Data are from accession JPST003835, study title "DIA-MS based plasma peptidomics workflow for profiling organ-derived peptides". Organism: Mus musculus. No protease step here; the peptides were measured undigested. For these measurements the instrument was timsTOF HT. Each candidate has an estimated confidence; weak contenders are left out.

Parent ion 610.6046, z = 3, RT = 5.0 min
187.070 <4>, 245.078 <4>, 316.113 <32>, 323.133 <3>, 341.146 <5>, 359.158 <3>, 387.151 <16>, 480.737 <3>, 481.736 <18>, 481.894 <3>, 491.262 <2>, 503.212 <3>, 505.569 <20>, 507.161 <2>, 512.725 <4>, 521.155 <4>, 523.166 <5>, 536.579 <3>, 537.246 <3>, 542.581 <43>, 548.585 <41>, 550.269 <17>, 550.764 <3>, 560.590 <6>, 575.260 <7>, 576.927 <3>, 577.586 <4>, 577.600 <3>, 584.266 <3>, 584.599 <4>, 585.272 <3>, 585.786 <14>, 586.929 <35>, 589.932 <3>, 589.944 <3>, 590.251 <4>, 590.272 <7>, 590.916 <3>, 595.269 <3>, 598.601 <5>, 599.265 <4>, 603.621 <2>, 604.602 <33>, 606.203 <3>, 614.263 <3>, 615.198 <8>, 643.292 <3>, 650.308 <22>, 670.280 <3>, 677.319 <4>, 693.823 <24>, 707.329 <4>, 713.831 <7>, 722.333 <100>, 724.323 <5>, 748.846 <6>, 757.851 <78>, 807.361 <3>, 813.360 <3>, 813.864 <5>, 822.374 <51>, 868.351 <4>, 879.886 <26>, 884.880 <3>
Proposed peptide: ADEAGSEAHREGETRNT
Confidence in the match: confident, 99%
Lower-ranked matches: none
Modifications: none; Chemical formula: C70H112N26O32; Precursor error: -0.9 ppm; Backbone bonds with an ion: 12 of 16; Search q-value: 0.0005; Order not shown by the fragments: G12-E13, T14-T17
Fragment ions: 491.262 y4, 677.319 y6, 481.736 y8++, 550.269 y9++, 585.786 y10++, 650.308 y11++, 693.823 y12++, 722.333 y13++, 757.851 y14++, 505.569 y14+++, 822.374 y15++, 548.585 y15+++, 879.886 y16++, 586.929 y16+++, 187.070 b2, 316.113 b3, 387.151 b4, 868.351 b9, 512.725 b10++, 670.280 b13++, 748.846 y14-H2O++, 813.360 y15-H2O++, 813.864 y15-NH3++, 359.158 a4, 604.602 precursor-H2O+++, 245.078 internal DE